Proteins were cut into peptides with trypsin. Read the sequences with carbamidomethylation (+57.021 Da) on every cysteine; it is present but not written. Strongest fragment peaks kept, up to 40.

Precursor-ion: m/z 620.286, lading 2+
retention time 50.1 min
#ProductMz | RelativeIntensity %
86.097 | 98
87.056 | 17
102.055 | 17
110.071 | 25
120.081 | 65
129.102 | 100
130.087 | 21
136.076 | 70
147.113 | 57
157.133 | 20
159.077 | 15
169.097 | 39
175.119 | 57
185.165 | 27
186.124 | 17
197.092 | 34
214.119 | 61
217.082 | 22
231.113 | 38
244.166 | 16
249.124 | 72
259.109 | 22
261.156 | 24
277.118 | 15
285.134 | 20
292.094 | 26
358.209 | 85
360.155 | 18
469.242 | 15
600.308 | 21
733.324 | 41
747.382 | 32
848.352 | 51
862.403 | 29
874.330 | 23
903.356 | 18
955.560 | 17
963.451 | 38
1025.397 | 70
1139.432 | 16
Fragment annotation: 147.11 y1+ +K; 261.16 y2+ +N; 358.21 y3+ +P; 600.31 y5+ +NQ; 747.38 y6+ +F; 862.40 y7+ +D; 963.45 y8+ +T; 277.12 b2+ +EF; 129.10 y1-H2O+; 130.09 y1-NH3+; 469.24 y4-NH3+; 259.11 b2-H2O+; 360.16 b3-H2O+; 102.06 a1+; 249.12 a2+; 87.06 imm(N); 120.08 imm(F)
Assignment: EFTDFNQPNK (99%)
PTMs: none
Calculated monoisotopic mass: 1238.5568 Da
Explained intensity: 44%
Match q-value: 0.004
Observed mass: 1238.557 Da
Order not fixed by the main ion series: E1-F2, N6-Q7